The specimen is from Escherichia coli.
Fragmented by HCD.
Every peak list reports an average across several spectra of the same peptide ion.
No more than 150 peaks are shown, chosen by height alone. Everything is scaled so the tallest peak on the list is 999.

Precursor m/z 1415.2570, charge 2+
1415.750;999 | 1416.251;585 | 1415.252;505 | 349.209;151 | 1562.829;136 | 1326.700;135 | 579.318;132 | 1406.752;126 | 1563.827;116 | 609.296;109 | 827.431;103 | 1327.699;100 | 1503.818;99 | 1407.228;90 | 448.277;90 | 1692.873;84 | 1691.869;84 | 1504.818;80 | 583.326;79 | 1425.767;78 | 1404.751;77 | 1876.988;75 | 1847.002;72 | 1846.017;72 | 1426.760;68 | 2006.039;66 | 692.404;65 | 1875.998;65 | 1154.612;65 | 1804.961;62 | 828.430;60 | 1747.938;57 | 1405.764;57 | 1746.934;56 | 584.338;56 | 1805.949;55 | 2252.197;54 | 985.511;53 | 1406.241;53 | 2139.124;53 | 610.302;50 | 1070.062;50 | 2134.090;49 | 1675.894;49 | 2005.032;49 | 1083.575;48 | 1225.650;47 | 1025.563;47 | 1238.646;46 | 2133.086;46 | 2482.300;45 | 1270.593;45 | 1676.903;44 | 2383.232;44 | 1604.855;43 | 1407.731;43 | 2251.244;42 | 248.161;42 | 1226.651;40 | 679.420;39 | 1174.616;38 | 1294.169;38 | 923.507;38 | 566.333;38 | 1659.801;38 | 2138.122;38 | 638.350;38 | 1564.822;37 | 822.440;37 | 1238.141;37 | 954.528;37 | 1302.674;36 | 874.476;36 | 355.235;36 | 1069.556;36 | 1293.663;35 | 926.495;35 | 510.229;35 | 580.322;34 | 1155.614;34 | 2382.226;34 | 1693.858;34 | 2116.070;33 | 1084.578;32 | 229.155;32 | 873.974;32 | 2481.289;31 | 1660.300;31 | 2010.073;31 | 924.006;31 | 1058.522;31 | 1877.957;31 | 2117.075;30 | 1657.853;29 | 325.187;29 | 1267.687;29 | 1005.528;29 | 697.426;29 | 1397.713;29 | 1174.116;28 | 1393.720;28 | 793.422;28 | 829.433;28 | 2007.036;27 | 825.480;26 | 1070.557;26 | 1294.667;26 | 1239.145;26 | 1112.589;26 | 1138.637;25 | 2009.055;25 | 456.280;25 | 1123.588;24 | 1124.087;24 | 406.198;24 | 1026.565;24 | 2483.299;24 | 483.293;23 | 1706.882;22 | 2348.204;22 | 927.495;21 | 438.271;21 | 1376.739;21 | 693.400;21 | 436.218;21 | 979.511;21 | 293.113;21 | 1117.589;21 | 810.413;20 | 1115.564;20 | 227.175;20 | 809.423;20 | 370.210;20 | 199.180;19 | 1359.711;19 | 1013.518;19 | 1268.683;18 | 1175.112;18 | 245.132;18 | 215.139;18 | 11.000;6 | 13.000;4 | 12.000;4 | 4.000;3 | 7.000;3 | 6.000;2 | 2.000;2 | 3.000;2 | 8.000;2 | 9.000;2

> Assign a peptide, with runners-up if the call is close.
LLQGATLQEALEHVTAAVYEIMVTTK [99%]

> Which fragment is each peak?
199.180 (a2) | 215.139 (internal TL) | 227.175 (b2) | 245.132 (internal IM) | 248.161 (y2) | 293.113 (internal YE) | 349.209 (y3) | 355.235 (b3) | 370.210 (internal LQGA) | 406.198 (internal YEI) | 448.277 (y4) | 483.293 (b5) | 566.333 (b6-H2O) | 579.318 (y5) | 580.322 (y5+i) | 584.338 (b6) | 679.420 (b7-H2O) | 692.404 (y6) | 693.400 (y6+i) | 697.426 (b7) | 825.480 (b8) | 873.974 (b17(2+)) | 874.476 (b17(2+)+i) | 923.507 (b18(2+)) | 924.006 (b18(2+)+i) | 954.528 (b9) | 1025.563 (b10) | 1026.565 (b10+i) | 1058.522 (y19-NH3(2+)) | 1069.556 (b20(2+)) | 1070.062 (b20(2+)+i) | 1070.557 (b20(2+)+2i) | 1083.575 (y9) | 1084.578 (y9+i) | 1117.589 (b21-NH3(2+)) | 1123.588 (y20(2+)) | 1124.087 (y20(2+)+i) | 1138.637 (b11) | 1154.612 (y10) | 1155.614 (y10+i) | 1174.116 (y21(2+)) | 1174.616 (y21(2+)+i) | 1175.112 (y21(2+)+2i) | 1225.650 (y11) | 1226.651 (y11+i) | 1238.141 (y23(2+)) | 1238.646 (y23(2+)+i) | 1239.145 (y23(2+)+2i) | 1267.687 (b12) | 1268.683 (b12+i) | 1293.663 (y24-NH3(2+)) | 1294.169 (y24-NH3(2+)+i) | 1294.667 (y24-NH3(2+)+2i) | 1326.700 (y12) | 1327.699 (y12+i) | 1376.739 (a13) | 1404.751 (b13) | 1405.764 (b13+i) | 1406.241 (parent-H2O(2+)) | 1406.752 (parent-NH3(2+)) | 1415.252 (parent(2+)) | 1415.750 (parent(2+)+i) | 1416.251 (parent(2+)+2i) | 1425.767 (y13) | 1426.760 (y13+i) | 1503.818 (b14) | 1504.818 (b14+i) | 1562.829 (y14) | 1563.827 (y14+i) | 1564.822 (y14+2i) | 1604.855 (b15) | 1675.894 (b16) | 1676.903 (b16+i) | 1691.869 (y15) | 1692.873 (y15+i) | 1693.858 (y15+2i) | 1746.934 (b17) | 1747.938 (b17+i) | 1804.961 (y16) | 1805.949 (y16+i) | 1846.017 (b18) | 1847.002 (b18+i) | 1875.998 (y17) | 1876.988 (y17+i) | 2005.032 (y18) | 2006.039 (y18+i) | 2007.036 (y18+2i) | 2009.055 (b19) | 2010.073 (b19+i) | 2116.070 (y19-NH3) | 2117.075 (y19-NH3+i) | 2133.086 (y19) | 2134.090 (y19+i) | 2138.122 (b20) | 2139.124 (b20+i) | 2382.226 (b22) | 2383.232 (b22+i) | 2481.289 (b23) | 2482.300 (b23+i) | 2483.299 (b23+2i)

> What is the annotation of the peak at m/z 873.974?
m/z 873.974 represents b17(2+), namely the first 17 residues (LLQGATLQEALEHVTAA), charge 2+.

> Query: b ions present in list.
b2, b3, b5, b6, b7, b8, b9, b10, b11, b12, b13, b14, b15, b16, b17, b18, b19, b20, b22 and b23.

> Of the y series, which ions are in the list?
y2, y3, y4, y5, y6, y9, y10, y11, y12, y13, y14, y15, y16, y17, y18, y19, y20, y21 and y23.